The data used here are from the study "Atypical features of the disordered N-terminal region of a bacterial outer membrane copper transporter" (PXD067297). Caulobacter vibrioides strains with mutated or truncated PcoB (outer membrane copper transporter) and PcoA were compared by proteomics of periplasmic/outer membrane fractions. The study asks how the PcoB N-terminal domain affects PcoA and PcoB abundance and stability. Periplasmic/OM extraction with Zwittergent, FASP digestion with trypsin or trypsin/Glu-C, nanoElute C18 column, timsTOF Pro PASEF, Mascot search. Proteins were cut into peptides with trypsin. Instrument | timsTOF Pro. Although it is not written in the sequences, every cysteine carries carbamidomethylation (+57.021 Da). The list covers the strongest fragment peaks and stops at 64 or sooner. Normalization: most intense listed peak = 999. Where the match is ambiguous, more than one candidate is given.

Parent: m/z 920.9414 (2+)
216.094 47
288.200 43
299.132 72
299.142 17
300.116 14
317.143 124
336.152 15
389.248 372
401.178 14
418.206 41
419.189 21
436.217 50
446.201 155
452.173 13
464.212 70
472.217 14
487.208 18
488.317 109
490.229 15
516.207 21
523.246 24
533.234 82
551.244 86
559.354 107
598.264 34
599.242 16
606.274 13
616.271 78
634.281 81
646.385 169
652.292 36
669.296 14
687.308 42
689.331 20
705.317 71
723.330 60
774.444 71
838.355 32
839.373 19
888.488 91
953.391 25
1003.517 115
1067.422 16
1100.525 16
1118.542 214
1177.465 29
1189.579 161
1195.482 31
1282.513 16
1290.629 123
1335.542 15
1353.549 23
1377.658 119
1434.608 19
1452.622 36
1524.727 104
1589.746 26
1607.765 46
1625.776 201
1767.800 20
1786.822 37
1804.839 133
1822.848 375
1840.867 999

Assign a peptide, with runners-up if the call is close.
SQTFSTADDNQSAVTIR, 0.99

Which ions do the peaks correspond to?
b2+ at 216.094; y2+ at 288.200; b3-H2O+ at 299.132; b3-NH3+ at 300.116; b3+ at 317.143; int(TFS) at 336.152; y3+ at 389.248; int(NQSA) at 401.178; a4+ at 436.217; b4-H2O+ at 446.201; b4+ at 464.212; y4+ at 488.317; a5+ at 523.246; b5-H2O+ at 533.234; b5+ at 551.244; y5+ at 559.354; b6-H2O+ at 634.281; y6+ at 646.385; b6+ at 652.292; y13++ at 689.331; b7-H2O+ at 705.317; b7+ at 723.330; y7+ at 774.444; b8+ at 838.355; y8+ at 888.488; b9+ at 953.391; y9+ at 1003.517; b10+ at 1067.422; y10-H2O+ at 1100.525; y10+ at 1118.542; b11-H2O+ at 1177.465; y11+ at 1189.579; b11+ at 1195.482; b12+ at 1282.513; y12+ at 1290.629; b13-H2O+ at 1335.542; b13+ at 1353.549; y13+ at 1377.658; b14-H2O+ at 1434.608; b14+ at 1452.622; y14+ at 1524.727; y15-H2O+ at 1607.765; y15+ at 1625.776; prec+ at 1840.867